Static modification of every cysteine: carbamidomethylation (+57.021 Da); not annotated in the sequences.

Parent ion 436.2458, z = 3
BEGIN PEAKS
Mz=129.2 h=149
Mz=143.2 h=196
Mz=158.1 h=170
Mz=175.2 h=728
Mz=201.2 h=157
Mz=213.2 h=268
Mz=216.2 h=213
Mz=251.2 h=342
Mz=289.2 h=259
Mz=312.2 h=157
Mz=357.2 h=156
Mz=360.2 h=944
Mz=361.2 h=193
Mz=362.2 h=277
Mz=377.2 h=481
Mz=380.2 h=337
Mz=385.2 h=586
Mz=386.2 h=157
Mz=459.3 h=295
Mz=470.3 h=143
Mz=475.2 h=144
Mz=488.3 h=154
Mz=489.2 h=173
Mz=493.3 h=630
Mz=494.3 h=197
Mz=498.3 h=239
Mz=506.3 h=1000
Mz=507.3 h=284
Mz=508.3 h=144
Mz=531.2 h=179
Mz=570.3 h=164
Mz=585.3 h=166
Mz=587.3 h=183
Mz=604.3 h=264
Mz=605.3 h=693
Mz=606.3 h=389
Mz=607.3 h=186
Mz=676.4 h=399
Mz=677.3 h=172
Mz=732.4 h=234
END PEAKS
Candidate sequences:
* HLELINQVANR: very strong, 99%
Calculated monoisotopic mass: 1305.7153 Da
Mass error: +0.2 ppm
Intensity explained: 41%
Backbone bonds with an ion: 9 of 10
Protein: Glycosyl transferase, group 1 (Tery_1356, Q116A5)
Position in protein: 394-404
Protein's organism: Trichodesmium erythraeum
Peak annotations: 158.1 y1-NH3; 175.2 y1; 251.2 b2; 289.2 y2; 360.2 y3; 361.2 y3 M+1; 362.2 b3-H2O; 380.2 b3; 459.3 y4; 475.2 b4-H2O; 493.3 b4; 494.3 b4 M+1; 570.3 y5-NH3; 585.3 y10^2; 587.3 y5

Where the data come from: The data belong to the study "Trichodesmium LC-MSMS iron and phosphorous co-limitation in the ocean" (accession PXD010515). Taxonomy: Trichodesmium erythraeum IMS101. Enzyme: trypsin. Instrument for these spectra: Orbitrap Fusion. Fragment tolerance: 0.5 m/z.